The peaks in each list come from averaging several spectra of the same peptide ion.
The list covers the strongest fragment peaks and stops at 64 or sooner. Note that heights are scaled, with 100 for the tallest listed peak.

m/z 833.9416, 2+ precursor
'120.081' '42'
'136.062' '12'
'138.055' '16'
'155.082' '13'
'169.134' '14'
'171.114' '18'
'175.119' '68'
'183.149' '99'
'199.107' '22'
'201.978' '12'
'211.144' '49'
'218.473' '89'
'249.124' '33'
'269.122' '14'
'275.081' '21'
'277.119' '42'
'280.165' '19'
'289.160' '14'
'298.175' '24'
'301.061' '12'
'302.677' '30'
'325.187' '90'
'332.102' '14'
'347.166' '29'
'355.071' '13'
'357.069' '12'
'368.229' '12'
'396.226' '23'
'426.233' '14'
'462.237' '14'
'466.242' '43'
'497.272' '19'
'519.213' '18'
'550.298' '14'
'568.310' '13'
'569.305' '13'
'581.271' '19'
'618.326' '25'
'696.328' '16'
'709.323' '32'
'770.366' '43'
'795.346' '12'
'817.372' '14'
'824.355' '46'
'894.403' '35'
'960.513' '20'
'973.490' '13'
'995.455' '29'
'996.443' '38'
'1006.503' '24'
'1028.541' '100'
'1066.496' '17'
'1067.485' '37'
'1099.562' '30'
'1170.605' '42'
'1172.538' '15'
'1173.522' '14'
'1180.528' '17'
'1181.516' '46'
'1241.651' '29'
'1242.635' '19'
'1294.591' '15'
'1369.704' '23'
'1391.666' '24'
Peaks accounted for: 175.119 (y1+ +R) | 618.326 (y5+) | 466.242 (y8++ +VVD) | 1028.541 (y9+ +P) | 1099.562 (y10+ +A) | 550.298 (y10++) | 1170.605 (y11+ +A) | 1241.651 (y12+ +A) | 1369.704 (y13+ +Q) | 199.107 (b2+ +TP) | 298.175 (b3+ +V) | 426.233 (b4+ +Q) | 497.272 (b5+ +A) | 568.310 (b6+ +A) | 280.165 (b3-H2O+) | 171.114 (a2+) | 325.187 (internal PVQ) | 396.226 (internal PVQA) | 1242.635 (y12+ iso1)
Peptide call: TPVQAAAPVVDENSIR - 99%
Monoisotopic mass: 1665.8686 Da
Intensity explained: 35%
Bonds covered: 9 of 15

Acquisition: The specimen is from Escherichia coli. MS2 fragmentation method: HCD.